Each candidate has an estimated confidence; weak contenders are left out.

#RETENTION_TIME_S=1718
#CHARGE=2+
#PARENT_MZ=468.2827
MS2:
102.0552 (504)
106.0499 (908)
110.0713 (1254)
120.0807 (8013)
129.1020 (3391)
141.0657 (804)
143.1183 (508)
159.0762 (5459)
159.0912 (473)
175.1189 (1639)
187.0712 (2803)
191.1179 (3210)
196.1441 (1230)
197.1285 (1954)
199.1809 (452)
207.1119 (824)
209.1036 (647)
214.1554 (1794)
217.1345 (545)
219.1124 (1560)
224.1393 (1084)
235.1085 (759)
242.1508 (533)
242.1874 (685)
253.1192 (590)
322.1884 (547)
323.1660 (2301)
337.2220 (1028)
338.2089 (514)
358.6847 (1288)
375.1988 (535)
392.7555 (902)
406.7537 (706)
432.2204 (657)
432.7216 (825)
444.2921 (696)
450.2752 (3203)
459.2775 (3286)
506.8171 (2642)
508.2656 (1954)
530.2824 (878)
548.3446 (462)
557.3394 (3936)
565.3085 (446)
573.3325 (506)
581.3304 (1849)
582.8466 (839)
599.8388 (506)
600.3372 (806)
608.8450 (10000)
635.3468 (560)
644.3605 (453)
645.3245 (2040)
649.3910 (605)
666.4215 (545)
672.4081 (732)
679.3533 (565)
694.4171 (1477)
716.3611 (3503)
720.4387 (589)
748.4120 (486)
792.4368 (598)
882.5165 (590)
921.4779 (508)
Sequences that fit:
1. QLLIKSFS (possible)
2. QILIKSFS (possible)
Mass alone cannot separate the I and L versions.
Precursor neutral mass: 934.551 Da
Assignments for the leading candidate: y1 = 106.05, F immonium = 120.08, a2 = 214.16, b2-H2O = 224.14, y2-H2O = 235.11, b2 = 242.15, y2 = 253.12, b3-H2O = 337.22, b3-NH3 = 338.21, b7-H2O²⁺ = 406.75, parent-H2O²⁺ = 459.28, y5 = 581.33, b6-NH3 = 666.42, y6 = 694.42
Probably co-isolated: FGKPFEAGLELNDKFR [z=4] - y1 = 175.12, y2 = 322.19, y4 = 565.31, y5 = 679.35, y6 = 792.44, y7 = 921.48

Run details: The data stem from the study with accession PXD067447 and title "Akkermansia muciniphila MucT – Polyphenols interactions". The sample derives from Akkermansia muciniphila ATCC BAA-835. Experimental condition: strain: MucT (ATCC BAA-835); material: cells; medium: basal medium; treatment: vehicle control; time: 21 h. Enzyme used for proteolysis: trypsin. Instrument: Orbitrap Exploris 480, HCD.